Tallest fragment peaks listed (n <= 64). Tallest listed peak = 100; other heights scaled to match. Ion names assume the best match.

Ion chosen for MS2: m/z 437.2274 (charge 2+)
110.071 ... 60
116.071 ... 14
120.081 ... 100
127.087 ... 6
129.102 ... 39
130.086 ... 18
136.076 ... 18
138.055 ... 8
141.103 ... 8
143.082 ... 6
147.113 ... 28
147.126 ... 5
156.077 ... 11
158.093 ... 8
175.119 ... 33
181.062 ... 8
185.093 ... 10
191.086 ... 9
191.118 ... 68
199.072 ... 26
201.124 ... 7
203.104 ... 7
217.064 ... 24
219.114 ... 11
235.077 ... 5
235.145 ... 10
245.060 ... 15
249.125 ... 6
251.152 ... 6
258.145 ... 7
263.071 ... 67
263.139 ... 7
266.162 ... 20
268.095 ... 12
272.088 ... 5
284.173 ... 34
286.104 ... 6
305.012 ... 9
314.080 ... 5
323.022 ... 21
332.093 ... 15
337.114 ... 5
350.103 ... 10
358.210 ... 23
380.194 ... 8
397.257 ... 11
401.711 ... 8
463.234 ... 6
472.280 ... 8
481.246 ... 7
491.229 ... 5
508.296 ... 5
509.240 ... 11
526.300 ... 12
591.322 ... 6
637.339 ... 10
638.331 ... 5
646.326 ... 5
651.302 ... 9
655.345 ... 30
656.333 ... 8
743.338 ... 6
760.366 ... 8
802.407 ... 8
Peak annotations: immonium F 120.081 | a2 191.118 | immonium H 110.071 | y1-H2O 129.102 | y2 284.173 | y5 655.345 | y1 147.113 | y2-H2O 266.162 | y1-NH3 130.086 | y4 526.300 | b2 219.114 | y3 397.257 | EEIH internal 509.240 | y5-H2O 637.339 | y6 2+ 401.711 | y6 802.407 | EIH internal 380.194 | IH internal 251.152 | y4-H2O 508.296
Possible peptides:
* AFEEIHK (0.99)
Monoisotopic mass: 872.4392 Da | Precursor mass error: +1.2 ppm | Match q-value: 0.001 | Taxon: Drosophila melanogaster | Measured neutral mass: 872.440 Da

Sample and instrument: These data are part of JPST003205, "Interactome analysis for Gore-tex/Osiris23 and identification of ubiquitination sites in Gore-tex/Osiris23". Organism of origin: Drosophila melanogaster. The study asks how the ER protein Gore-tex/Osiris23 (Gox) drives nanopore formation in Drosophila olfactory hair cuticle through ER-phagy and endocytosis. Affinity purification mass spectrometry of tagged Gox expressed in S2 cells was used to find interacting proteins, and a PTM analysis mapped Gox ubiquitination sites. Peptides were produced with trypsin as the protease.